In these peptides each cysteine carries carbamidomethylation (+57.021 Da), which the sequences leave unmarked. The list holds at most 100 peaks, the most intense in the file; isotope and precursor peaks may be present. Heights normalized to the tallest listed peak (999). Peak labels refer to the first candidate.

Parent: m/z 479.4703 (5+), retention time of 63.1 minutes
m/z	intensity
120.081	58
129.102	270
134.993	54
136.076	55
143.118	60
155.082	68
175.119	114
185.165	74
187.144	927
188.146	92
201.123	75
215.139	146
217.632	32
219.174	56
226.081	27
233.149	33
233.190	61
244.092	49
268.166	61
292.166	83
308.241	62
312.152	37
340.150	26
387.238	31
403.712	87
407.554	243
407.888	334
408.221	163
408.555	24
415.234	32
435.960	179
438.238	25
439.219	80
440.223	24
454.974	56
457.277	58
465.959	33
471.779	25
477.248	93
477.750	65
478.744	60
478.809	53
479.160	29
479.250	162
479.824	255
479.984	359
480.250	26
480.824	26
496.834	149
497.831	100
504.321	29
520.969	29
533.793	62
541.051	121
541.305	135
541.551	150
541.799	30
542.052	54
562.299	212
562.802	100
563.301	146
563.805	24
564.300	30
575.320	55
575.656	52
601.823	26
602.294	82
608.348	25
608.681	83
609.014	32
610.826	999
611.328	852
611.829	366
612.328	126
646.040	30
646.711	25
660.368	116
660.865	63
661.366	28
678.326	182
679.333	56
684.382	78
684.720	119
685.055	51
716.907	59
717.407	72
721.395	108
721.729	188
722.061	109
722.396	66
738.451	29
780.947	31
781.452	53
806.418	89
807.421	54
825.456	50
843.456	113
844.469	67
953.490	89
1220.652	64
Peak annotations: 175.119 [y1], 217.632 [y3(2+)], 678.326 [y5], 806.418 [y6], 403.712 [y6(2+)], 953.490 [y7], 477.248 [y7(2+)], 533.793 [y8(2+)], 562.299 [y9(2+)], 1220.652 [y10], 610.826 [y10(2+)], 407.554 [y10(3+)], 660.368 [y11(2+)], 716.907 [y12(2+)], 780.947 [y13(2+)], 520.969 [y13(3+)], 575.320 [y14(3+)], 608.348 [y15(3+)], 646.040 [y16(3+)], 684.382 [y17(3+)], 215.139 [b2], 601.823 [y10-18(2+)], 187.144 [a2], 155.082 [int. PG], 244.092 [int. QD], 268.166 [int. PGL], 292.166 [int. YK], 415.234 [int. PGLF], 504.321 [int. IVYK], 120.081 [F immonium], 136.076 [Y immonium], 188.146 [a2 isotope], 407.888 [y10(3+) isotope], 408.221 [y10(3+) 2nd isotope], 408.555 [y10(3+) 3rd isotope], 477.750 [y7(2+) isotope], 562.802 [y9(2+) isotope], 575.656 [y14(3+) isotope], 611.328 [y10(2+) isotope], 611.829 [y10(2+) 2nd isotope], 612.328 [y10(2+) 3rd isotope], 660.865 [y11(2+) isotope], 661.366 [y11(2+) 2nd isotope], 679.333 [y5 isotope], 684.720 [y17(3+) isotope], 685.055 [y17(3+) 2nd isotope], 717.407 [y12(2+) isotope], 781.452 [y13(2+) isotope], 807.421 [y6 isotope]
Best hit: TLQDIVYKLVPGLFKDEMKR 0.99
Modified residues: none; Molecular formula: C110H181N27O30S; Monoisotopic mass: 2392.3188 Da; Precursor mass error: -1.6 ppm; Protein's organism: Homo sapiens; Order taken from the database: T1-L2, D16-E17, M18-K19

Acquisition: The sample originates from Homo sapiens. Enzymatic digestion was performed using trypsin. Fragmentation mode: HCD.